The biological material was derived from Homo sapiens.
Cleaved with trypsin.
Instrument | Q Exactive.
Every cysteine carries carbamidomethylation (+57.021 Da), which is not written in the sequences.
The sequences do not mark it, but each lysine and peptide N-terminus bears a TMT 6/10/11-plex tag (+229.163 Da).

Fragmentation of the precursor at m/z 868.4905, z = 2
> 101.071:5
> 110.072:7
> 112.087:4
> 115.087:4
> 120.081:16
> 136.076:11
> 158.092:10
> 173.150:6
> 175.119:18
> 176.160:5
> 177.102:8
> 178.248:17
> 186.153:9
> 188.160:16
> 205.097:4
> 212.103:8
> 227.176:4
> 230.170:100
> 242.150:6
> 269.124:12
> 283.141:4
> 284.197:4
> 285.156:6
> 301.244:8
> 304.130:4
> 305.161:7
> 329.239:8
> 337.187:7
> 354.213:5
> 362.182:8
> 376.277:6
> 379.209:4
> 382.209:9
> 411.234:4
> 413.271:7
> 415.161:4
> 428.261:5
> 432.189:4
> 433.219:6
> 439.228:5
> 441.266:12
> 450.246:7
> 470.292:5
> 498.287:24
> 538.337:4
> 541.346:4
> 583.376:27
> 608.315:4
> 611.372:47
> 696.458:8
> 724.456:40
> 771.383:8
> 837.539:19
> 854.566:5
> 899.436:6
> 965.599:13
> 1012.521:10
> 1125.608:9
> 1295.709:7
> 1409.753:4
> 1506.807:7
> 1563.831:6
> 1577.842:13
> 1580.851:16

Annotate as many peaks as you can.
175.12 (y1+), 379.21 (y3+), 450.25 (y4+), 608.32 (y6+), 771.38 (y7+), 899.44 (y8+), 1012.52 (y9+), 1125.61 (y10+), 1295.71 (y12+), 1409.75 (y13+), 441.27 (b2+), 498.29 (b3+), 611.37 (b4+), 724.46 (b5+), 837.54 (b6+), 965.60 (b7+), 158.09 (y1-NH3+), 305.16 (y2-NH3+), 362.18 (y3-NH3+), 433.22 (y4-NH3+), 413.27 (a2+), 470.29 (a3+), 583.38 (a4+), 696.46 (a5+), 177.10 (internal-GF-CO), 205.10 (internal-GF), 227.18 (internal-LI), 242.15 (internal-LQ), 284.20 (internal-GLI), 285.16 (internal-NGL), 101.07 (imm(Q)), 112.09 (imm(R-NH3)), 120.08 (imm(F)), 136.08 (imm(Y)), 230.17 (cleaved tag)

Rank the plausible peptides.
{"PNGLILQYGTAGFR": 0.99}

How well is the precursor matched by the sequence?
The expected m/z is 868.4883, making the error +2.6 ppm.

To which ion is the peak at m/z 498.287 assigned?
m/z 498.287 is labelled b3+, which refers to the first 3 residues (PNG), charge 1+.

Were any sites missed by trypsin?
Zero missed sites.